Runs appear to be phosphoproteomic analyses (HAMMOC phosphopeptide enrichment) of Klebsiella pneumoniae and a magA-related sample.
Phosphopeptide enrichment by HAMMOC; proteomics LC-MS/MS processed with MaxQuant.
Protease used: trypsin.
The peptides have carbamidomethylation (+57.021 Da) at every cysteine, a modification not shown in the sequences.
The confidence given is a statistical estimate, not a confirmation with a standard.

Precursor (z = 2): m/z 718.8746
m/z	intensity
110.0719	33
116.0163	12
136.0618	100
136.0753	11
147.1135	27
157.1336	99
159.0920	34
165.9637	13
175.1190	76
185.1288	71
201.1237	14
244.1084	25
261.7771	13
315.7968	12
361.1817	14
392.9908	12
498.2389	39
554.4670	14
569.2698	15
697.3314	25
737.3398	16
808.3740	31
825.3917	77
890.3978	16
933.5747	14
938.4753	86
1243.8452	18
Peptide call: ALAGWLQQAHADR, probability 0.99
Molecular formula: C63H97N21O18
Calculated monoisotopic mass: 1435.7320 Da
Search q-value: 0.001
Measured neutral mass: 1435.735 Da
Stretches of unproven order: A1-L2, A3-W5, A11-D12
Peak labels: {"175.1190": "y1", "361.1817": "y3", "498.2389": "y4", "569.2698": "y5", "697.3314": "y6", "825.3917": "y7", "938.4753": "y8", "185.1288": "b2", "808.3740": "y7-NH3", "157.1336": "a2", "244.1084": "GW internal", "110.0719": "H immonium", "159.0920": "W immonium"}